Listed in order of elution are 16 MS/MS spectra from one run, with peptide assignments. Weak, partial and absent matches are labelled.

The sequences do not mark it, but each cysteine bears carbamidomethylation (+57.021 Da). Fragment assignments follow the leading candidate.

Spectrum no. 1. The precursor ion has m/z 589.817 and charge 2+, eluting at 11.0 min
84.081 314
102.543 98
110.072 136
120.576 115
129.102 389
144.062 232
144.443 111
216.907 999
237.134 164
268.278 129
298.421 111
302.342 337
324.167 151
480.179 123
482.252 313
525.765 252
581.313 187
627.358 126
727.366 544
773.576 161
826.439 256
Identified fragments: 727.366 = y7, 826.439 = y8, 482.252 = y9 2+, 525.765 = y10 2+, 129.102 = y1-H2O, 581.313 = parent-NH3 2+, 324.167 = int SHV, 84.081 = immonium K-NH3, 110.072 = immonium H
Potential peptides:
- KSHVHSTTGPK | very likely
Elemental formula: C50H83N17O16 | Backbone bonds with an ion: 4 of 10 | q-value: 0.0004

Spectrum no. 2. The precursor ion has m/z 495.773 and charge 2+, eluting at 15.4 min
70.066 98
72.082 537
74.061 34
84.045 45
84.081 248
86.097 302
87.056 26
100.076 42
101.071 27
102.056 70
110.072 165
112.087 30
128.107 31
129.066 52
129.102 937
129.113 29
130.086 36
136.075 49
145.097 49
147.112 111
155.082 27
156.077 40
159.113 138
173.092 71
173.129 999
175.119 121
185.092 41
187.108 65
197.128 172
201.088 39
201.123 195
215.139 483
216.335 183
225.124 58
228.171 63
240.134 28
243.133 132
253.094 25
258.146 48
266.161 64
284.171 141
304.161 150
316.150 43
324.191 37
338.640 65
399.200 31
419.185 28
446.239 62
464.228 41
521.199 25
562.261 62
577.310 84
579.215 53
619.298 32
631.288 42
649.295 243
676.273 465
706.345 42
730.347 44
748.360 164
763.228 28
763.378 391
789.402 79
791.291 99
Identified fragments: 175.119 = y1, 464.228 = y4, 577.310 = y5, 706.345 = y6, 763.378 = y7, 446.239 = y8 2+, 228.171 = b2, 72.082 = immonium V, 84.045 = immonium E-H2O, 84.081 = immonium K-NH3, 86.097 = immonium L/I, 102.056 = immonium E, 112.087 = immonium R-NH3, 129.113 = immonium R
Potential peptides:
- VKGEIASMR | near certain
Elemental formula: C41H75N13O13S | Backbone bonds with an ion: 6 of 8 | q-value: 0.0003
Probable second peptide in the scan: SIDPCDER (2+, m/z 496.21): 201.123 = b2, 304.161 = y2, 316.150 = b3, 419.185 = y3, 579.215 = y4, 676.273 = y5

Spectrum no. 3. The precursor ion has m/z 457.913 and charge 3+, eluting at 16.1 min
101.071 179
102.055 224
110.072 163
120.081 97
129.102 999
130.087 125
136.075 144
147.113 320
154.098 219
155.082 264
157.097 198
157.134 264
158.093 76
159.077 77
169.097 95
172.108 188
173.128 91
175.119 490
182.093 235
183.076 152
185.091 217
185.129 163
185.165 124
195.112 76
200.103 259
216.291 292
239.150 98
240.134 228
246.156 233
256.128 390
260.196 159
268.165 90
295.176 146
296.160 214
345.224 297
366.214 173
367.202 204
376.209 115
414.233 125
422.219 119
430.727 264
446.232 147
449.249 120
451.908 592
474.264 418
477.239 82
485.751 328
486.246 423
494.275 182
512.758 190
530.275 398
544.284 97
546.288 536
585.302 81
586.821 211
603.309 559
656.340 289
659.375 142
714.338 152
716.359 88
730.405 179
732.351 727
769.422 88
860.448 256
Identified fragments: 175.119 = y1, 246.156 = y2, 345.224 = y3, 474.264 = y4, 603.309 = y5, 732.351 = y6, 860.448 = y7, 430.727 = y7 2+, 530.275 = y9 2+, 586.821 = y10 2+, 200.103 = b2, 769.422 = b7, 158.093 = y1-NH3, 585.302 = y5-H2O, 714.338 = y6-H2O, 422.219 = y7-NH3 2+, 485.751 = y8-H2O 2+, 486.246 = y8-NH3 2+, 182.093 = b2-H2O, 183.076 = b2-NH3, 295.176 = b3-H2O, 296.160 = b3-NH3, 366.214 = b4-H2O, 367.202 = b4-NH3, 494.275 = b5-H2O, 376.209 = b7-H2O 2+, 101.071 = a1, 172.108 = a2, 451.908 = parent-H2O 3+, 157.134 = int AL-CO, 185.129 = int AL, 102.055 = immonium E
Potential peptides:
- QALAQKEEEVAR | near certain
Elemental formula: C57H98N18O21 | Backbone bonds with an ion: 9 of 11 | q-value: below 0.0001

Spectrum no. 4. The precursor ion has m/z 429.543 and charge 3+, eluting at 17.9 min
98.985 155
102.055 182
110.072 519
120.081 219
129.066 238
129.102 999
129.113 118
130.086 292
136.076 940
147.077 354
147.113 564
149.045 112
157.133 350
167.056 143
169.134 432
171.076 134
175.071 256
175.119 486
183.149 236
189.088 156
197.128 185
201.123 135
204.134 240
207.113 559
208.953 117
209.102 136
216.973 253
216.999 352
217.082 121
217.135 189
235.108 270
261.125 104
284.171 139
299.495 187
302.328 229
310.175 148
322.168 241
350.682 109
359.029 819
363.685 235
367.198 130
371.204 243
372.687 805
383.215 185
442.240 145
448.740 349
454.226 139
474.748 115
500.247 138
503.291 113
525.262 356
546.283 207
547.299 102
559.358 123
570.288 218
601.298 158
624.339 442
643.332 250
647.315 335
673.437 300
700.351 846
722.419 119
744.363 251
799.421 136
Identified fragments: 175.119 = y1, 383.215 = y3, 546.283 = y4, 643.332 = y5, 322.168 = y5 2+, 700.351 = y6, 350.682 = y6 2+, 799.421 = y7, 448.740 = y8 2+, 175.071 = b2, 147.077 = a2, 110.072 = immonium H, 129.113 = immonium R, 136.076 = immonium Y
Potential peptides:
- SSTDPVGPYAHR | near certain
Elemental formula: C55H83N17O19 | Backbone bonds with an ion: 8 of 11 | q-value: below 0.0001
Probable second peptide in the scan: AYVASYGK (2+, m/z 429.72): 147.113 = y1, 204.134 = y2, 235.108 = b2, 367.198 = y3, 454.226 = y4, 525.262 = y5, 624.339 = y6

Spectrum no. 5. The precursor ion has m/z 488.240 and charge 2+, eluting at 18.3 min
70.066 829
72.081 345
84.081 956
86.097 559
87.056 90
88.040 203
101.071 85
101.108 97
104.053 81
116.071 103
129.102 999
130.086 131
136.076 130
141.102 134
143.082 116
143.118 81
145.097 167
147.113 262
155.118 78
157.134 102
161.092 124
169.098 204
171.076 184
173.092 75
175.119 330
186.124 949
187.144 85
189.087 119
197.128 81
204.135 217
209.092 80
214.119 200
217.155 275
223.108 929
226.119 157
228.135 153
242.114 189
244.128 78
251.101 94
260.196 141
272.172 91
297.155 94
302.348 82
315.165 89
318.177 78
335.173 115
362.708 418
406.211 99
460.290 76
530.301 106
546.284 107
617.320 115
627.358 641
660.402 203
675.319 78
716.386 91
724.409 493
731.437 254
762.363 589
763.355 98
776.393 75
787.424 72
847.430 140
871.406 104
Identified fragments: 175.119 = y1, 546.284 = y4, 762.363 = y6, 214.119 = b2, 87.056 = a1, 186.124 = a2, 72.081 = immonium V, 86.097 = immonium L/I
Potential peptides:
- NVSEELER | very likely
Elemental formula: C39H66N12O17 | Backbone bonds with an ion: 3 of 7 | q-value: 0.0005
Probable second peptide in the scan: KADALAAMGK (2+, m/z 488.27): 147.113 = y1, 204.135 = y2, 315.165 = b3, 335.173 = y3, 406.211 = y4, 776.393 = y8, 847.430 = y9

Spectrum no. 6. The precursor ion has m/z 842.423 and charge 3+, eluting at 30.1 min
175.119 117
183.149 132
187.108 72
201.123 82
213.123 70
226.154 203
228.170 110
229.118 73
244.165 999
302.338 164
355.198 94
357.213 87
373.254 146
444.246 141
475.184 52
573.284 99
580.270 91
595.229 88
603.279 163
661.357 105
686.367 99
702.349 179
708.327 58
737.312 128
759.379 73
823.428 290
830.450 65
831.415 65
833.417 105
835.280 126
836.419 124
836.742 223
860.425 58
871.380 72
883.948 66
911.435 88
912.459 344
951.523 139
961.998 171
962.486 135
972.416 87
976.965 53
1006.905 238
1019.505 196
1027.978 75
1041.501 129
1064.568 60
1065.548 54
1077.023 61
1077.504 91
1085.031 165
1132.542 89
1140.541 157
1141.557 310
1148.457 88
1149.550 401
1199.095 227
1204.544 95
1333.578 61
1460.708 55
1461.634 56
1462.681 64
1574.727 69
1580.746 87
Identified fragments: 244.165 = y2, 187.108 = y3 2+, 444.246 = y4, 573.284 = y5, 686.367 = y6, 823.428 = y7, 951.523 = y8, 661.357 = y11 2+, 833.417 = y14 2+, 883.948 = y15 2+, 912.459 = y16 2+, 961.998 = y17 2+, 1019.505 = y18 2+, 1085.031 = y19 2+, 1149.550 = y20 2+, 1199.095 = y21 2+, 228.170 = b2, 357.213 = b3, 603.279 = b5, 702.349 = b6, 759.379 = b7, 860.425 = b8, 1204.544 = b11, 1333.578 = b12, 1461.634 = b13, 1574.727 = b14, 1041.501 = b18 2+, 1077.023 = b19 2+, 1141.557 = b20 2+, 226.154 = y2-H2O, 355.198 = y3-H2O, 1140.541 = y20-H2O 2+, 911.435 = b16-H2O 2+, 1132.542 = b20-H2O 2+, 836.419 = parent-H2O 3+, 836.742 = parent-NH3 3+, 201.123 = int VE-CO, 229.118 = int VE, 475.184 = int VEMD
Potential peptides:
- KVEMDVGTTQDEQLKHLEAEPK | near certain
Elemental formula: C107H177N29O39S | Backbone bonds with an ion: 18 of 21 | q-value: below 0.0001

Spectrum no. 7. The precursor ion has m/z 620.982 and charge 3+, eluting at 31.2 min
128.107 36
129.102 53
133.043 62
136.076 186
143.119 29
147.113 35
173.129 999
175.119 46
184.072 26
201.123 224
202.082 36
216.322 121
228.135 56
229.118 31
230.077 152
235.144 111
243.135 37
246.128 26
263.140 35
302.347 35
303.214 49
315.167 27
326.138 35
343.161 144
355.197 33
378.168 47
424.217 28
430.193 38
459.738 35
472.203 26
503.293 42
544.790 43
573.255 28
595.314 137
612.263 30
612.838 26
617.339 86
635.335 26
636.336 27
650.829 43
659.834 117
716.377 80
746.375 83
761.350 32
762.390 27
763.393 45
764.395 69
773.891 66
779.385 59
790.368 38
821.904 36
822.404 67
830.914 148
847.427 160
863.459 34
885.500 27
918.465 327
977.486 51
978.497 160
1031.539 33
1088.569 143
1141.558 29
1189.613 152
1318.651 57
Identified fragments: 147.113 = y1, 303.214 = y2, 503.293 = y4, 617.339 = y5, 746.375 = y6, 847.427 = y7, 424.217 = y7 2+, 918.465 = y8, 459.738 = y8 2+, 1031.539 = y9, 1088.569 = y10, 544.790 = y10 2+, 1189.613 = y11, 595.314 = y11 2+, 1318.651 = y12, 659.834 = y12 2+, 716.377 = y13 2+, 773.891 = y14 2+, 830.914 = y15 2+, 201.123 = b2, 315.167 = b3, 430.193 = b4, 129.102 = y1-H2O, 650.829 = y12-H2O 2+, 821.904 = y15-H2O 2+, 822.404 = y15-NH3 2+, 173.129 = a2, 202.082 = int ND-CO, 228.135 = int LN, 229.118 = int DL, 230.077 = int ND, 243.135 = int LE, 343.161 = int LND, 472.203 = int NDLE
Potential peptides:
- SLNDLETGIATENAERK | toss-up
- SLNDLETGLATENAERK | toss-up
Leucine and isoleucine cannot be told apart here.

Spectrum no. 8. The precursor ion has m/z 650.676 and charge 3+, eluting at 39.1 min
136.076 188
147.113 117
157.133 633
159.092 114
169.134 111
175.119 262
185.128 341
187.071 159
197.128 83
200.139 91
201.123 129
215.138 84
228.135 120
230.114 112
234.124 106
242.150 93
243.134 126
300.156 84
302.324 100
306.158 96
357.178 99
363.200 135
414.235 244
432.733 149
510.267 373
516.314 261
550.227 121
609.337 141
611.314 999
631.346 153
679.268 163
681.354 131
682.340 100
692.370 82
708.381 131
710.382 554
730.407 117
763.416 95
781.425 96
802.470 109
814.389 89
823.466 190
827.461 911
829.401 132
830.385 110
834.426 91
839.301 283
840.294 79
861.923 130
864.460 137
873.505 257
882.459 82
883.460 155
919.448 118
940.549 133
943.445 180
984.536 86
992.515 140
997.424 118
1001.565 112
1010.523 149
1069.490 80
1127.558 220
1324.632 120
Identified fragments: 175.119 = y1, 363.200 = y3, 510.267 = y4, 611.314 = y5, 306.158 = y5 2+, 710.382 = y6, 823.466 = y7, 1324.632 = y11, 883.460 = y15 2+, 185.128 = b2, 1127.558 = b10, 692.370 = y6-H2O, 157.133 = a2
Potential peptides:
- AILEAKNEEELVTFTSR | near certain
Elemental formula: C85H140N22O30 | Backbone bonds with an ion: 8 of 16 | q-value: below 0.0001
Probable second peptide in the scan: DALQATEQIIAK (2+, m/z 650.86): 147.113 = y1, 187.071 = b2, 300.156 = b3, 802.470 = y7, 873.505 = y8, 1001.565 = y9

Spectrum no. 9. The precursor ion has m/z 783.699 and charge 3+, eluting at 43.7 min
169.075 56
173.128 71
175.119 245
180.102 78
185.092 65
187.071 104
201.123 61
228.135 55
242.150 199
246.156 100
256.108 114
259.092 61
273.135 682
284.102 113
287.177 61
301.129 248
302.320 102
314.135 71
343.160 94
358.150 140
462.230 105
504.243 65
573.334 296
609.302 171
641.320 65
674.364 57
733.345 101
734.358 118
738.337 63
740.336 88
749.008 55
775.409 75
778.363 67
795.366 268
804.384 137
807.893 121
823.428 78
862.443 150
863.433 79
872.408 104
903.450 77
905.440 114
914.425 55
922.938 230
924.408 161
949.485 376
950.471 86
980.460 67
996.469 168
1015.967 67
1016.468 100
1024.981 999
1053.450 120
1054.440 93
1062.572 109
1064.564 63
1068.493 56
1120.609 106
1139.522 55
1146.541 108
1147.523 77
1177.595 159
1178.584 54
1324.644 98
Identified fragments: 175.119 = y1, 287.177 = y4 2+, 734.358 = y11 2+, 807.893 = y12 2+, 872.408 = y13 2+, 922.938 = y14 2+, 996.469 = y15 2+, 1024.981 = y16 2+, 301.129 = b2, 358.150 = b3, 914.425 = y14-NH3 2+, 1015.967 = y16-H2O 2+, 1016.468 = y16-NH3 2+, 284.102 = b2-NH3, 273.135 = a2, 259.092 = int EE
Potential peptides:
- NWGFTEFTKEEYEDLRER | near certain
Elemental formula: C105H149N27O35 | Backbone bonds with an ion: 8 of 17 | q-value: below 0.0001

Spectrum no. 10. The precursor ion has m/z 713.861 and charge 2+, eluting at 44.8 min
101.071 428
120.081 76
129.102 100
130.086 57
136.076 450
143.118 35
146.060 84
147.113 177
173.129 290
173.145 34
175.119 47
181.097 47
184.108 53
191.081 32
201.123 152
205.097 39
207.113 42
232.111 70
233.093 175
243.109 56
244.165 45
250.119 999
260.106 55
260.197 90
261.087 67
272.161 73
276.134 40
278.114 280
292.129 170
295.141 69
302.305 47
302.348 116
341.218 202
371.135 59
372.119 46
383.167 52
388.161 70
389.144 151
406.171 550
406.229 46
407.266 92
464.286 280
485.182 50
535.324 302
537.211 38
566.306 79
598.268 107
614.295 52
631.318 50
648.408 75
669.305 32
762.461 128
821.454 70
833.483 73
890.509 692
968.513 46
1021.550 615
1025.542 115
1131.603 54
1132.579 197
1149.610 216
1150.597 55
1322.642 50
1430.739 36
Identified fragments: 147.113 = y1, 260.197 = y2, 407.266 = y3, 464.286 = y4, 535.324 = y5, 648.408 = y6, 833.483 = y8, 890.509 = y9, 1021.550 = y10, 1149.610 = y11, 278.114 = b2, 406.171 = b3, 537.211 = b4, 129.102 = y1-H2O, 130.086 = y1-NH3, 1132.579 = y11-NH3, 260.106 = b2-H2O, 261.087 = b2-NH3, 388.161 = b3-H2O, 389.144 = b3-NH3, 250.119 = a2, 205.097 = int GF, 243.109 = int GAN, 276.134 = int AGF, 292.129 = int YQ, 101.071 = immonium Q, 120.081 = immonium F, 136.076 = immonium Y
Potential peptides:
- NYQMGANIAGFLK | near certain
Elemental formula: C64H99N17O18S | Backbone bonds with an ion: 10 of 12 | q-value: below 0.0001

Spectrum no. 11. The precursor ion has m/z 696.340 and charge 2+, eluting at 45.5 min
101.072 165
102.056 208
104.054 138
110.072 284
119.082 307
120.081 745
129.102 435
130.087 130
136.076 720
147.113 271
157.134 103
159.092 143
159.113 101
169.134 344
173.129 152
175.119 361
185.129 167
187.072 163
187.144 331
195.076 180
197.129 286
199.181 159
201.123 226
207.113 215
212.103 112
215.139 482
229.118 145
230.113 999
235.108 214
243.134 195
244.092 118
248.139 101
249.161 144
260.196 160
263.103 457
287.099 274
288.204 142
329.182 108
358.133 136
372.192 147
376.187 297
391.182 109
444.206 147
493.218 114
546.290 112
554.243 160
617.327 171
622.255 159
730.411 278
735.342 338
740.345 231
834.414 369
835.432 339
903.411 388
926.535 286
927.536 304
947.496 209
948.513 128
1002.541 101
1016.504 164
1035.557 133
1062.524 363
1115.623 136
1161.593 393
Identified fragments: 147.113 = y1, 391.182 = y3, 554.243 = y4, 740.345 = y6, 903.411 = y7, 1016.504 = y8, 263.103 = b2, 376.187 = b3, 129.102 = y1-H2O, 130.087 = y1-NH3, 235.108 = a2, 102.056 = immonium E, 120.081 = immonium F, 136.076 = immonium Y
Potential peptides:
- FDLLYSVYDEK | near certain
Elemental formula: C66H94N12O21 | Backbone bonds with an ion: 7 of 10 | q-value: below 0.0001

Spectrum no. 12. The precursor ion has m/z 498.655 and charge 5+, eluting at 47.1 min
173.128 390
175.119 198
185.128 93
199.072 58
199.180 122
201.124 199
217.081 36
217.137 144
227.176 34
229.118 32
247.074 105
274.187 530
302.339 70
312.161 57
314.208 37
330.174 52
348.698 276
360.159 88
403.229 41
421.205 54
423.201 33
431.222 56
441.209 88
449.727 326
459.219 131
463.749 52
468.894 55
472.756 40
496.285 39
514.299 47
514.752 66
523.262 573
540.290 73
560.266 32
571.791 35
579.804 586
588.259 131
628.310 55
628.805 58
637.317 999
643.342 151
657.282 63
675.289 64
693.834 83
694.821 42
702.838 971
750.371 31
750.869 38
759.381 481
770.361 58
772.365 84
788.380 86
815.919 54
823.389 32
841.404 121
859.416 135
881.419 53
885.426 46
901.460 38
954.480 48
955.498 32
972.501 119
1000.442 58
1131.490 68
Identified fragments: 175.119 = y1, 274.187 = y2, 403.229 = y3, 540.290 = y4, 348.698 = y5 2+, 449.727 = y7 2+, 523.262 = y8 2+, 579.804 = y9 2+, 637.317 = y10 2+, 702.838 = y11 2+, 468.894 = y11 3+, 759.381 = y12 2+, 815.919 = y13 2+, 185.128 = b2, 514.299 = b6, 643.342 = b7, 859.416 = b9, 972.501 = b10, 881.419 = y7-NH3, 514.752 = y8-NH3 2+, 628.310 = y10-H2O 2+, 628.805 = y10-NH3 2+, 693.834 = y11-H2O 2+, 750.371 = y12-H2O 2+, 750.869 = y12-NH3 2+, 496.285 = b6-H2O, 841.404 = b9-H2O, 421.205 = b9-H2O 2+, 173.128 = int SL-CO, 199.072 = int SE-H2O, 199.180 = int LL-CO, 201.124 = int SL, 217.081 = int SE, 227.176 = int LL, 229.118 = int DL, 247.074 = int MD, 314.208 = int SLL, 360.159 = int LMD
Potential peptides:
- ALKGGSEESLLMDLFSDRHEVR | near certain
Elemental formula: C106H173N31O36S | Backbone bonds with an ion: 15 of 21 | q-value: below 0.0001

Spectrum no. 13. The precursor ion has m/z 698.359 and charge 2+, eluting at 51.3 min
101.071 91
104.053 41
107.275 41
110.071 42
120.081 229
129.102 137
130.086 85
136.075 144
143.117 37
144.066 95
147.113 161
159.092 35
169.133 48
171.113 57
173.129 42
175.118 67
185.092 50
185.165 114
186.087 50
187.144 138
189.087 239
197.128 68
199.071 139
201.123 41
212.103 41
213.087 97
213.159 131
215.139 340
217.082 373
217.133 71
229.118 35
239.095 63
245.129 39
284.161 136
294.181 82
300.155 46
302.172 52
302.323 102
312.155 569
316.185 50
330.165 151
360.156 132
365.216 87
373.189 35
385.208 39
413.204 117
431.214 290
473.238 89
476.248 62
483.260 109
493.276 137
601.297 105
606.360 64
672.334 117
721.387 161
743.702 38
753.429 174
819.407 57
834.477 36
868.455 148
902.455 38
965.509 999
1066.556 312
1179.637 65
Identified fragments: 147.113 = y1, 294.181 = y2, 365.216 = y3, 493.276 = y4, 606.360 = y5, 753.429 = y6, 868.455 = y7, 965.509 = y8, 483.260 = y8 2+, 1066.556 = y9, 1179.637 = y10, 217.082 = b2, 330.165 = b3, 431.214 = b4, 129.102 = y1-H2O, 130.086 = y1-NH3, 476.248 = y4-NH3, 199.071 = b2-H2O, 312.155 = b3-H2O, 413.204 = b4-H2O, 189.087 = a2, 302.172 = a3, 185.092 = int PD-CO, 187.144 = int TI-CO, 197.128 = int TI-H2O, 213.087 = int PD, 215.139 = int TI, 316.185 = int TIT, 360.156 = int PDF, 473.238 = int PDFL, 601.297 = int PDFLQ, 672.334 = int PDFLQA, 101.071 = immonium Q, 120.081 = immonium F
Potential peptides:
- DTITPDFLQAFK | near certain
Elemental formula: C65H98N14O20 | Backbone bonds with an ion: 10 of 11 | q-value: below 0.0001

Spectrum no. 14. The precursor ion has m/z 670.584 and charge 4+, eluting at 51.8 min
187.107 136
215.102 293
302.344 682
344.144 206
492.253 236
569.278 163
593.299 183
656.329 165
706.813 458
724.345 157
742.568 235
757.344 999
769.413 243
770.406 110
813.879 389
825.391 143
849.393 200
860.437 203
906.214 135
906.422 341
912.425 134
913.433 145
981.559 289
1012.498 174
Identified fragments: 569.278 = y5, 860.437 = y7, 706.813 = y12 2+, 757.344 = y13 2+, 813.879 = y14 2+, 849.393 = y15 2+, 906.422 = y16 2+, 1012.498 = y18 2+, 215.102 = b2, 344.144 = b3, 656.329 = b6, 769.413 = b7, 187.107 = a2
Potential peptides:
- VDELQALVNALTGENDHYKGEHAR | very likely
Elemental formula: C114H179N35O40 | Backbone bonds with an ion: 11 of 23 | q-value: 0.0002

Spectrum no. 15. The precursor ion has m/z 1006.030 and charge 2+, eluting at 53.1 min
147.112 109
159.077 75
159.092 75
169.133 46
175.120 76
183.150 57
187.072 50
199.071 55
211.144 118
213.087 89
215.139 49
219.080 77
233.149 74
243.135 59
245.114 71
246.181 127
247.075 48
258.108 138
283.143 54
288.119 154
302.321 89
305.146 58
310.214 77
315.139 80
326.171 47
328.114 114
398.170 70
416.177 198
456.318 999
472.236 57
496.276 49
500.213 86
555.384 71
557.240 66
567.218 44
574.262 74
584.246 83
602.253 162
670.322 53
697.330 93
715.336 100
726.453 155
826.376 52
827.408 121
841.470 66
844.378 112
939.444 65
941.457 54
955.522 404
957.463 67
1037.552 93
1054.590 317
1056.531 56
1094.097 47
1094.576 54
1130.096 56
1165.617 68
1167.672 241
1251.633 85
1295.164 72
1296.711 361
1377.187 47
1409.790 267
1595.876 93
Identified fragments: 147.112 = y1, 246.181 = y2, 456.318 = y4, 555.384 = y5, 726.453 = y7, 841.470 = y8, 955.522 = y9, 1054.590 = y10, 1167.672 = y11, 1296.711 = y12, 1409.790 = y13, 1595.876 = y14, 159.077 = b2, 288.119 = b3, 416.177 = b4, 602.253 = b5, 715.336 = b6, 844.378 = b7, 957.463 = b8, 1056.531 = b9, 1037.552 = y10-NH3, 398.170 = b4-H2O, 584.246 = b5-H2O, 697.330 = b6-H2O, 826.376 = b7-H2O, 939.444 = b8-H2O, 574.262 = a5, 183.150 = int PL-CO, 187.072 = int GE, 211.144 = int PL, 215.139 = int LE-CO, 243.135 = int LE, 258.108 = int EQ, 310.214 = int VPL, 159.092 = immonium W
Potential peptides:
- TGEQWLELVNDGNVPLVK | near certain
Elemental formula: C90H143N23O29 | Backbone bonds with an ion: 14 of 17 | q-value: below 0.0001

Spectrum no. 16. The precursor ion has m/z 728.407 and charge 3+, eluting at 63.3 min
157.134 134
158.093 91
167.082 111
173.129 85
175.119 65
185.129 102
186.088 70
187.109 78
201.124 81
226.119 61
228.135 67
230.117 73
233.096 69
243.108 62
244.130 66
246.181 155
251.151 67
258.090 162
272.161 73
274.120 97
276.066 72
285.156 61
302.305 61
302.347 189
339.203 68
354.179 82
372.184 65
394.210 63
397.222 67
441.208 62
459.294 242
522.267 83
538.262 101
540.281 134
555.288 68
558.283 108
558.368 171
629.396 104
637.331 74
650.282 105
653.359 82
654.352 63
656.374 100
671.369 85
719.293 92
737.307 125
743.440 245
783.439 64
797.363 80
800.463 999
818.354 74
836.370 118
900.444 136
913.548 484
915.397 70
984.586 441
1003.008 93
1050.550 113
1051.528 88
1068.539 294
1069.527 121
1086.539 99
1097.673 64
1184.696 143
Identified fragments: 246.181 = y2, 173.129 = y3 2+, 459.294 = y4, 558.368 = y5, 629.396 = y6, 743.440 = y7, 800.463 = y8, 913.548 = y9, 984.586 = y10, 1097.673 = y11, 1184.696 = y12, 244.130 = b3, 372.184 = b4, 558.283 = b6, 671.369 = b7, 900.444 = b9, 1086.539 = b11, 783.439 = y8-NH3, 226.119 = b3-H2O, 354.179 = b4-H2O, 441.208 = b5-H2O, 540.281 = b6-H2O, 653.359 = b7-H2O, 654.352 = b7-NH3, 1068.539 = b11-H2O, 1069.527 = b11-NH3, 157.134 = int IA-CO, 158.093 = int NA-CO, 185.129 = int IA, 186.088 = int NA, 187.109 = int SV, 201.124 = int SI, 228.135 = int LN, 243.108 = int GNA, 272.161 = int SIA, 285.156 = int IGN
Potential peptides:
- AATQSVLNDVSIAIGNAVNVVK | near certain
Elemental formula: C94H163N27O32 | Backbone bonds with an ion: 16 of 21 | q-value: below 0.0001

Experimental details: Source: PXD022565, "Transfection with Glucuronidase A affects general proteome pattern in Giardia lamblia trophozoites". Organism(s): Giardia duodenalis assemblage B. Conditions of this sample: strain: WBC6; material: trophozoites; genotype: wild type (untransfected); medium: modified TYI-S-33. Digested with trypsin. Acquisition details: instrument Q Exactive HF, fragmentation HCD.